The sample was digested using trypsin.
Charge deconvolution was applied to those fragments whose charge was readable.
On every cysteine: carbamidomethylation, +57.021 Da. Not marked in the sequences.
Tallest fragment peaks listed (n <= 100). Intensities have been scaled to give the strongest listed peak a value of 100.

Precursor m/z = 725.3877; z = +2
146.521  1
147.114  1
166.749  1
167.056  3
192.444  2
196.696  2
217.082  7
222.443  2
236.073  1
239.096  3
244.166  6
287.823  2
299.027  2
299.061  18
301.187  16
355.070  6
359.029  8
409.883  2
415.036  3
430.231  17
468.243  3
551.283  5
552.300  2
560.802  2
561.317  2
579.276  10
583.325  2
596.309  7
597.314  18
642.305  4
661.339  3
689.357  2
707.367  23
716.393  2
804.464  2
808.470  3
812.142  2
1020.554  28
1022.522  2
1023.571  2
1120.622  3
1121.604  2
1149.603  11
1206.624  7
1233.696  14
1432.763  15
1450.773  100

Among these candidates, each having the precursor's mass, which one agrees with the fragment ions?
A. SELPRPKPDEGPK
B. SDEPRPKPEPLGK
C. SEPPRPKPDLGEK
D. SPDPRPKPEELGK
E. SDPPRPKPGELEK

A - SELPRPKPDEGPK.

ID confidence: 99%
Interpreted peaks: y1+ at 147.114; y2+ at 244.166; y3+ at 301.187; y4+ at 430.231; y6+ at 642.305; y9+ at 1023.571; y10+ at 1120.622; y10++ at 560.802; y11+ at 1233.696; b2+ at 217.082; b5+ at 583.325; b7+ at 808.470; b9+ at 1020.554; b10+ at 1149.603; b11+ at 1206.624; y10-NH3++ at 552.300; a10+ at 1121.604; precursor-H2O++ at 716.393